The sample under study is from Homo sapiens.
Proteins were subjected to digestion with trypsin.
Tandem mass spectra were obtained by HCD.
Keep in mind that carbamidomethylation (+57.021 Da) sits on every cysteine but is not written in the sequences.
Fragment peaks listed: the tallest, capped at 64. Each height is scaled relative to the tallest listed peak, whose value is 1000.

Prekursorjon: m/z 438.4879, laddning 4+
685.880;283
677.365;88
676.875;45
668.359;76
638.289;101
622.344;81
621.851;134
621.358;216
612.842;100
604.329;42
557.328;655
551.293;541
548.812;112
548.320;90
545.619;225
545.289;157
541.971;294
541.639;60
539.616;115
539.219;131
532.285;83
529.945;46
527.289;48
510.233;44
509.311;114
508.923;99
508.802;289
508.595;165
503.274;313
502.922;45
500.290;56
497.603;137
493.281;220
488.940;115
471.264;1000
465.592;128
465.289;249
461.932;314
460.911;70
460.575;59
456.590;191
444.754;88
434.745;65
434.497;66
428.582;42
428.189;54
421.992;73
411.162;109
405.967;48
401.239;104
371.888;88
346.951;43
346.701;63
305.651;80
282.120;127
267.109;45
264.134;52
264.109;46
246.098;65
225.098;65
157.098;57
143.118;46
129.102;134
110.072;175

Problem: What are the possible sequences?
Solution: VGSHEQPSGATLQRRK
Est. probability: 99%

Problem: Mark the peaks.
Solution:
* 110.072 = immonium H
* 129.102 = a2
* 157.098 = b2
* 225.098 = SH internal
* 264.109 = GSH-H2O internal
* 267.109 = HE internal
* 282.120 = GSH internal
* 371.888 = y10+++
* 411.162 = GSHE internal
* 465.289 = y8++
* 500.290 = y9-NH3++
* 503.274 = y13+++
* 508.802 = y9++
* 510.233 = b5
* 532.285 = y14+++
* 548.320 = y10-H2O++
* 548.812 = y10-NH3++
* 551.293 = y15+++
* 557.328 = y10++
* 612.842 = y11-NH3++
* 621.358 = y11++
* 638.289 = b6
* 676.875 = y12-H2O++
* 677.365 = y12-NH3++
* 685.880 = y12++

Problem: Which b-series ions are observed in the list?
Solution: b2, b5 and b6.

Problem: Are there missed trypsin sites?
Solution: The count is 2, after R14 and R15.

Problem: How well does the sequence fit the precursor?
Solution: The m/z should be 438.4881 in theory, so the error is -0.5 ppm.

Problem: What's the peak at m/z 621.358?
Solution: For m/z 621.358, the assignment is y11++: the last 11 residues (QPSGATLQRRK), charge 2+.